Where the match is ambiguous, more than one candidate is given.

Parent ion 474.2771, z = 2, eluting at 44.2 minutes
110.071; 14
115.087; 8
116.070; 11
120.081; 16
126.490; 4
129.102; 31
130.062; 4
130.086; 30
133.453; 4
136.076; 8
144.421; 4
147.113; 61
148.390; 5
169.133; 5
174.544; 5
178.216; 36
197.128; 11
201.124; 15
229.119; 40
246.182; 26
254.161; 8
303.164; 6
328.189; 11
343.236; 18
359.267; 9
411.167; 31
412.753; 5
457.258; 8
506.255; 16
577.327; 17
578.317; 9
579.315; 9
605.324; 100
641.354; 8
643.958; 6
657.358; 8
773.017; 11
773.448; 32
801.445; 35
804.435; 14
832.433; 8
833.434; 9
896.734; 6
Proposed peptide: RWYVPVK
Estimated probability: 0.85
Other contenders: something unlisted (prob. 0.15)
Modifications: none
Molecular formula: C47H70N12O9
Precursor mass error: +0.8 ppm
Share of listed intensity explained: 55%
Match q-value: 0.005
Precursor neutral mass: 946.540 Da
Ion assignments: y1 = 147.113 | y2 = 246.182 | y3 = 343.236 | b3 = 506.255 | b4 = 605.324 | b4++ = 303.164 | b6 = 801.445 | y1-H2O = 129.102 | y1-NH3 = 130.086 | a4 = 577.327 | a6 = 773.448 | int(VP-CO) = 169.133 | int(VP) = 197.128 | immonium Y = 136.076

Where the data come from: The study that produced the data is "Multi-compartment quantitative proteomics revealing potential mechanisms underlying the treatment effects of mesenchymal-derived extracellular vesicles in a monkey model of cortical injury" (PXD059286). Source species: Macaca mulatta. The sample: material: depleted plasma; health: cortical injury of primary motor cortex; time: 14 days after injury (before second infusion). The digest was prepared with trypsin. Setup: Orbitrap Fusion Lumos, HCD.